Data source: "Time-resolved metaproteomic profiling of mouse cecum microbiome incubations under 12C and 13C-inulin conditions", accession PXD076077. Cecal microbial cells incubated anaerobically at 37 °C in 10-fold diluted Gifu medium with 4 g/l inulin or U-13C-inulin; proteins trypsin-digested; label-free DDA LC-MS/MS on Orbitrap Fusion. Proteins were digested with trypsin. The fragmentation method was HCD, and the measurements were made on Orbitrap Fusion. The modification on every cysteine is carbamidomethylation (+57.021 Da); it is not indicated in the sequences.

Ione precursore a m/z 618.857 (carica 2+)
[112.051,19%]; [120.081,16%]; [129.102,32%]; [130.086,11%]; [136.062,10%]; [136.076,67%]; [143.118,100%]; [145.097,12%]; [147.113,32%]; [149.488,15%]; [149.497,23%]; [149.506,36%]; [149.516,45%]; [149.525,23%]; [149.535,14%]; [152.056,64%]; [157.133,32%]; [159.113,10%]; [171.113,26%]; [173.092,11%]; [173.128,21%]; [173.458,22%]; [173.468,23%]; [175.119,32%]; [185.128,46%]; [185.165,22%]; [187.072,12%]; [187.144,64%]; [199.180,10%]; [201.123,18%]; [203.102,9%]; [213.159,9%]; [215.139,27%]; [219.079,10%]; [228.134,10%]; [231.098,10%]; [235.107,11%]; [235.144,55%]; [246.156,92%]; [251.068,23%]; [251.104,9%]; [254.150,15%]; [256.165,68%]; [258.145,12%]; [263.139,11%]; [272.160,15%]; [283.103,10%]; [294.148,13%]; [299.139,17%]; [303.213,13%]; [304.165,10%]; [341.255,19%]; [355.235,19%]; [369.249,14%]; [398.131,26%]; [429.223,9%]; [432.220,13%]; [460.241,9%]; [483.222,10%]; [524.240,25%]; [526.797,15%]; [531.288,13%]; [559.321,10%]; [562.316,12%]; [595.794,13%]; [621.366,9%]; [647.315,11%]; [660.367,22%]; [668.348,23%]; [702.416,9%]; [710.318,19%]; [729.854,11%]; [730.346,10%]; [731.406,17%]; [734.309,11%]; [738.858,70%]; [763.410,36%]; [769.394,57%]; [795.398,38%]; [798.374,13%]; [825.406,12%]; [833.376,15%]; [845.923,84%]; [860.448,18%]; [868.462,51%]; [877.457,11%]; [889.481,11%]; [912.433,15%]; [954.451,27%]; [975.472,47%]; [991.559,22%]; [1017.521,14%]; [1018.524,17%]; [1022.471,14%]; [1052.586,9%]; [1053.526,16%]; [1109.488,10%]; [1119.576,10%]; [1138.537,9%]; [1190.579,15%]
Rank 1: LAAIVTHVADAR (99%)
Elemental formula: C54H93N17O16
Matched intensity: 23%
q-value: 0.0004
Neutral mass: 1235.699 Da
Order not fixed by the main ion series: A9-D10
Annotation: 175.119 [y1], 246.156 [y2], 432.220 [y4], 531.288 [y5], 668.348 [y6], 769.394 [y7], 868.462 [y8], 1052.586 [y10], 526.797 [y10++], 562.316 [y11++], 185.128 [b2], 256.165 [b3], 369.249 [b4], 991.559 [b10], 157.133 [a2], 341.255 [a4], 355.235 [AAIV internal]